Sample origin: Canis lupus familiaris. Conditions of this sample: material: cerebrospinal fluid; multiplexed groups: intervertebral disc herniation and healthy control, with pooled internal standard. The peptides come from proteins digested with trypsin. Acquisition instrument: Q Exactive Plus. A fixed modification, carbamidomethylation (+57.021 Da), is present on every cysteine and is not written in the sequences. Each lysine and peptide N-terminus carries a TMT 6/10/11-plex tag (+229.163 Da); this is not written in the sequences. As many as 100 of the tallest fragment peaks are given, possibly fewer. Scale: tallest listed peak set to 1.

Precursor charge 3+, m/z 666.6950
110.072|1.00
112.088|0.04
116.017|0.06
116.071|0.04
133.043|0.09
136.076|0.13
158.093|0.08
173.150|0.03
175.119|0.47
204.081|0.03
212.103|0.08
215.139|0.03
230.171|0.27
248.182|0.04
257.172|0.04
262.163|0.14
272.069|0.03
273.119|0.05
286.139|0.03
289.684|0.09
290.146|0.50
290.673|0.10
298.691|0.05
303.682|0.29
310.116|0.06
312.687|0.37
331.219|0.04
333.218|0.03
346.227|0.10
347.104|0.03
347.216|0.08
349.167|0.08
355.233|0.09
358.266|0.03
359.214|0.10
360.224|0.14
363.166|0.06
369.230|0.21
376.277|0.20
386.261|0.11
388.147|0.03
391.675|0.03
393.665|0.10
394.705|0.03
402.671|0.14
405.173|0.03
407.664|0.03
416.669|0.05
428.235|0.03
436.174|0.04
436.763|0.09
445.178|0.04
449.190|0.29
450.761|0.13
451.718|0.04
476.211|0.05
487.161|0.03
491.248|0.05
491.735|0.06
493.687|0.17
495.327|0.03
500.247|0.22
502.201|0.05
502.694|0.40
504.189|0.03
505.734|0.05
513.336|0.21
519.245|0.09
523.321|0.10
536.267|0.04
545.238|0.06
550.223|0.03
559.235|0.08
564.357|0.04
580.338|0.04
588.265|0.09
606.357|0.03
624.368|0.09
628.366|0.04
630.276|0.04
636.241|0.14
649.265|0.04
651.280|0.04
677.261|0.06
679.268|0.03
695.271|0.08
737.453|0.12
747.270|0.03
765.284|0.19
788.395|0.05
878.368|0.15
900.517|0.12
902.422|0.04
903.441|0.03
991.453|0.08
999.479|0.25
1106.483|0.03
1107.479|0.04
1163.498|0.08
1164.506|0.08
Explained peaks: 110.072 -> H immonium, 312.687 -> b4++, 303.682 -> b4-H2O++, 230.171 -> whole tag, 500.247 -> y6++, 369.230 -> b5++, 513.336 -> y2, 376.277 -> y1, 360.224 -> b5-H2O++, 262.163 -> b3++, 450.761 -> b6++, 136.076 -> Y immonium, 737.453 -> b5, 900.517 -> b6, 386.261 -> b2, 523.321 -> b3, 133.043 -> C(cam) immonium, 624.368 -> b4, 212.103 -> internal PN, 491.735 -> y6-NH3++, 788.395 -> y4, 491.248 -> y6-H2O++, 451.718 -> y5++, 628.366 -> y3, 257.172 -> y2++, 215.139 -> internal TL, 358.266 -> a2, 487.161 -> internal PNCD, 495.327 -> a3, 606.357 -> b4-H2O, 394.705 -> y4++
Rank 1: GVHTLYVPNCDHK
Probability: 99%
Mods: only the fixed ones | Theoretical neutral mass: 1997.0559 Da | Intensity explained: 44% | Cleavages seen: 11 of 12 | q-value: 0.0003 | From protein: Insulin-like growth factor-binding protein 6 (IGFBP6, A0A8P0NSQ8) | Residues: 179-191 | Neutral mass: 1997.063 Da | Order not shown by the fragments: G1-V2